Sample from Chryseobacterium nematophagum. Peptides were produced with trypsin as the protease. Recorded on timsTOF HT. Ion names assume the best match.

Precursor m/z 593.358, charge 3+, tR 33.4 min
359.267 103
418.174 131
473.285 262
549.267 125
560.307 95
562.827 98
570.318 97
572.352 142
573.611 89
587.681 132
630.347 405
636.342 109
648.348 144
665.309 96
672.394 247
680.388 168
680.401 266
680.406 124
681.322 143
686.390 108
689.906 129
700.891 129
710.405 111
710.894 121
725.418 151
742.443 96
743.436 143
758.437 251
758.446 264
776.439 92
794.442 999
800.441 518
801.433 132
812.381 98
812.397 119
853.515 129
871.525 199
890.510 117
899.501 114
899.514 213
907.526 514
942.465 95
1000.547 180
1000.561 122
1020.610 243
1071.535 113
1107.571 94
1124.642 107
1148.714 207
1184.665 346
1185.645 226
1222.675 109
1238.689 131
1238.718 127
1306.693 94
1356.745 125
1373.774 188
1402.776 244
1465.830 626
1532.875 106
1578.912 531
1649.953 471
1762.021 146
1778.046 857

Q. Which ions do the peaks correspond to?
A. 794.44 -> y7; 1778.05 -> p; 1465.83 -> y13; 1578.91 -> y14; 907.53 -> y8; 1649.95 -> y15; 630.35 -> b6; 680.40 -> y6; 758.44 -> b7; 1402.78 -> b13-NH3; 1020.61 -> y9; 1148.71 -> y10; 871.53 -> b8; 587.68 -> p-NH3+++; 689.91 -> y12++; 853.52 -> b8-H2O; 1238.72 -> b12-H2O; 890.51 -> y8-NH3; 710.41 -> b13++; 1532.88 -> b14; 359.27 -> y3; 776.44 -> y7-H2O

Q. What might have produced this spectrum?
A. KAISTEKLINGTYIVK (confident)

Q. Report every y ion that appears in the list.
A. y3, y6, y7, y8, y9, y10, y12, y13, y14 and y15.

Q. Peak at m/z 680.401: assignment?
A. At m/z 680.401 the ion is y6, which denotes the last 6 residues (GTYIVK), charge 1+.